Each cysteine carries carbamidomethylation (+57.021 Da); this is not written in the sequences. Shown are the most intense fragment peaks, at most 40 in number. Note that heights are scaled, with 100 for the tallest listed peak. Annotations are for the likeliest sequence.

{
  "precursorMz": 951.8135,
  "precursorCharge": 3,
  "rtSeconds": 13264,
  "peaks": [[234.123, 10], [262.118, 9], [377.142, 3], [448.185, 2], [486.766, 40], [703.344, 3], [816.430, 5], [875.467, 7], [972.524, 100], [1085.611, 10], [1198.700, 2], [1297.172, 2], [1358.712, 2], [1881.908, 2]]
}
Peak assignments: 234.123 a2, 262.118 b2, 377.142 b3, 448.185 b4, 486.766 y9 2+, 875.467 y8, 972.524 y9, 1085.611 y10, 1198.700 y11, 1358.712 y12, 1881.908 b17
Leading candidate: NFDAGSFVDIKSDVCIIPPNSFALAR
Certainty: 90%
Lower-ranked matches: none
Mods: only the fixed ones | Molecular formula: C128H197N33O39S | Intensity explained: 95% | Source protein: dCTP deaminase (dcd, Q88NV4) | Position in protein: 68-93 | Residues the ladder does not order: N1-F2, G5-V14, P19-R26

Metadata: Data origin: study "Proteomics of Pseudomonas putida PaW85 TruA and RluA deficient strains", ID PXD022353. The sample was obtained from Pseudomonas putida KT2440. Sample details: strain: PaW85 (KT2440 isogenic); material: whole cells; genotype: truA deletion; medium: M9 glucose + casamino acids; time: mid-log phase. The protease used was trypsin. Instrument for these spectra: LTQ Orbitrap XL.